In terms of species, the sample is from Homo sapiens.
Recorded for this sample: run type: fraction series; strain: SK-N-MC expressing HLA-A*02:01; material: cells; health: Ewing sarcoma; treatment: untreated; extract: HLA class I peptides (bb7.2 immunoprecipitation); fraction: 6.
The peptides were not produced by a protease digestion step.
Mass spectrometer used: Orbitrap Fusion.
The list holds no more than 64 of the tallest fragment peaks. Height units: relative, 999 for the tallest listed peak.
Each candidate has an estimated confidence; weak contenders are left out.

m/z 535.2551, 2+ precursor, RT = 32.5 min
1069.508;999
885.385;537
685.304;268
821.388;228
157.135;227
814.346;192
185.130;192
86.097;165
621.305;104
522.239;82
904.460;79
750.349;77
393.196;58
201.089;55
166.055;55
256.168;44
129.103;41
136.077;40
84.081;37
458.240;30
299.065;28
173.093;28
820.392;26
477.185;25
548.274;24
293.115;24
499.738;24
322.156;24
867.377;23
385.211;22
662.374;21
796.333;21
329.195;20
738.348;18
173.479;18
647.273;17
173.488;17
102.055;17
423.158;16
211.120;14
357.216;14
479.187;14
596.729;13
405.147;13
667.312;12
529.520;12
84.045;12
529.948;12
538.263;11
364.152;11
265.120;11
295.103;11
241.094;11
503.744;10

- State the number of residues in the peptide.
  9 residues in total.

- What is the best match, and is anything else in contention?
  - ALAEYEARM(+15.99) [0.99]

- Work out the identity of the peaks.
  166.06: y1
322.16: y2
393.20: y3
522.24: y4
685.30: y5
814.35: y6
885.39: y7
499.74: y8^2+
185.13: b2
256.17: b3
385.21: b4
548.27: b5
904.46: b8
329.20: y3-CH4SO
458.24: y4-CH4SO
621.31: y5-CH4SO
750.35: y6-CH4SO
796.33: y6-H2O
821.39: y7-CH4SO
867.38: y7-H2O
157.14: a2
357.22: a4
1069.51: precursor
173.09: AE-CO internal
201.09: AE internal
265.12: EY-CO internal
293.12: EY internal
364.15: AEY internal
84.05: imm E-H2O
86.10: imm L/I
102.06: imm E
136.08: imm Y

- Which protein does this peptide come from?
  1-phosphatidylinositol 4,5-bisphosphate phosphodiesterase beta-2 (PLCB2, Q00722), residues 1123 to 1131.

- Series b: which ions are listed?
  b2, b3, b4, b5 and b8.